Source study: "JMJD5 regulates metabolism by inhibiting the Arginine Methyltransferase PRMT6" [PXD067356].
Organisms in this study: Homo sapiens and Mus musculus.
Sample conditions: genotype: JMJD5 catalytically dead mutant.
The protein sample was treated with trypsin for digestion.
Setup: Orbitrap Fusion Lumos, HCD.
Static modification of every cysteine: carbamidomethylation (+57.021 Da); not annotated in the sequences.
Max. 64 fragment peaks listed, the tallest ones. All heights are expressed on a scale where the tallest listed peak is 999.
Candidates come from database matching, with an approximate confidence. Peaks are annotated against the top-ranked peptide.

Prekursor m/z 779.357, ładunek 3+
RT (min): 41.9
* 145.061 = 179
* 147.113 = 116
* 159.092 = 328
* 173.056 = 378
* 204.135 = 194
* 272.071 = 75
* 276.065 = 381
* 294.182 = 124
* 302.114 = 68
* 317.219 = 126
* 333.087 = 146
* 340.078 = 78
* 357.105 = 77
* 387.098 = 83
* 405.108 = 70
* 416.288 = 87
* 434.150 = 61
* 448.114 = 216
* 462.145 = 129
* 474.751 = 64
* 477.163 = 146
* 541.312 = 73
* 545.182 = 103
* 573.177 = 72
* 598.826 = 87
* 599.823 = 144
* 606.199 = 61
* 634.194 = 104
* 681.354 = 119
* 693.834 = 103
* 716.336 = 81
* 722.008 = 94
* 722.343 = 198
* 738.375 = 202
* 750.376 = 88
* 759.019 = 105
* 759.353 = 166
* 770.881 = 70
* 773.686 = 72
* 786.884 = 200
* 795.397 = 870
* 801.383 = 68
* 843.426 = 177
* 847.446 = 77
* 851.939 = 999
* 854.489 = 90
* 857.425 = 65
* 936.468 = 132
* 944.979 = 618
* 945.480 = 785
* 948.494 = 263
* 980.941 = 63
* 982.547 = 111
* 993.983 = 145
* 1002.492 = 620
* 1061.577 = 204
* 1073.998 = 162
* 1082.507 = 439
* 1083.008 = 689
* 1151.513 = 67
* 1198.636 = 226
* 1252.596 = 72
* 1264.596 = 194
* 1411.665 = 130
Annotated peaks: 145.061 [a1], 147.113 [y1], 159.092 [W immonium], 173.056 [b1], 204.135 [y2], 276.065 [internal-CD], 302.114 [internal-DW], 317.219 [y3], 333.087 [b2], 416.288 [y4], 448.114 [b3], 462.145 [internal-CDW], 474.751 [y8^2], 599.823 [y10^2], 606.199 [a4], 634.194 [b4], 681.354 [y11^2], 722.008 [y17^3], 722.343 [y17^3 isotope], 738.375 [y12^2], 773.686 [parent-NH3^3], 786.884 [y13-NH3^2], 795.397 [y13^2], 843.426 [y14-NH3^2], 847.446 [y7], 851.939 [y14^2], 936.468 [y15-NH3^2], 944.979 [y15^2], 945.480 [y15^2 isotope], 948.494 [y8], 993.983 [y16-NH3^2], 1002.492 [y16^2], 1061.577 [y9], 1073.998 [y17-NH3^2], 1082.507 [y17^2], 1083.008 [y17^2 isotope], 1198.636 [y10]
Potential peptides:
- [Carbamyl]-ECDWLNNYHLTCRDVIGK	0.90
PTMs: carbamylation on the N-terminus
Monoisotopic mass: 2335.0474 Da
Share of listed intensity explained: 80%
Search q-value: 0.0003
Measured neutral mass: 2335.049 Da